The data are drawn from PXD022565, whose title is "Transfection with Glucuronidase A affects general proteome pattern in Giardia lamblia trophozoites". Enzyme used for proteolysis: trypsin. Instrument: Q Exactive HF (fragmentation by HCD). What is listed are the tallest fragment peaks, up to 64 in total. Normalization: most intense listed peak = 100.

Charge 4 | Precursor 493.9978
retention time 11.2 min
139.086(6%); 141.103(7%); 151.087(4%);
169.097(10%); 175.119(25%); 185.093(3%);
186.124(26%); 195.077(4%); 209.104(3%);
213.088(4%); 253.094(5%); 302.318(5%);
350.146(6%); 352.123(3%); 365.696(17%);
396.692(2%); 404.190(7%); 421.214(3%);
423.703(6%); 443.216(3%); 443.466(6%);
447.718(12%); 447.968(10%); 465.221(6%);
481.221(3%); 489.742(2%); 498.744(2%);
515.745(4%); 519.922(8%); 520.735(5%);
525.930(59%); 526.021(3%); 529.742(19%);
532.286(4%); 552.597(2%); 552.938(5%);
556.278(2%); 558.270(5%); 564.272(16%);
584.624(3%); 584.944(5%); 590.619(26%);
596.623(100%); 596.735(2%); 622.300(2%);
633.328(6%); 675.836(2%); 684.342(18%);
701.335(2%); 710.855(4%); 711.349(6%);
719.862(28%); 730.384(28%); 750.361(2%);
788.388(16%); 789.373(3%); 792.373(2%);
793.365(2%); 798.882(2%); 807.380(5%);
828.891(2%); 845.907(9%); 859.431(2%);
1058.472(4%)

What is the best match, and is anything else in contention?
GKPDHATNRHEPTKNDR [99%]

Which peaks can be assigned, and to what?
* 175.119 = y1+
* 404.190 = y3+
* 532.286 = y4+
* 633.328 = y5+
* 730.384 = y6+
* 365.696 = y6++
* 859.431 = y7+
* 498.744 = y8++
* 684.342 = y11++
* 719.862 = y12++
* 788.388 = y13++
* 525.930 = y13+++
* 845.907 = y14++
* 564.272 = y14+++
* 596.623 = y15+++
* 447.718 = y15++++
* 186.124 = b2+
* 622.300 = b11++
* 421.214 = y7-H2O++
* 675.836 = y11-NH3++
* 710.855 = y12-H2O++
* 711.349 = y12-NH3++
* 169.097 = b2-NH3+
* 489.742 = prec-NH3++++
* 185.093 = internal-PD-CO
* 209.104 = internal-HA
* 213.088 = internal-PD
* 253.094 = internal-DH
* 350.146 = internal-PDH
* 447.968 = y15++++ iso1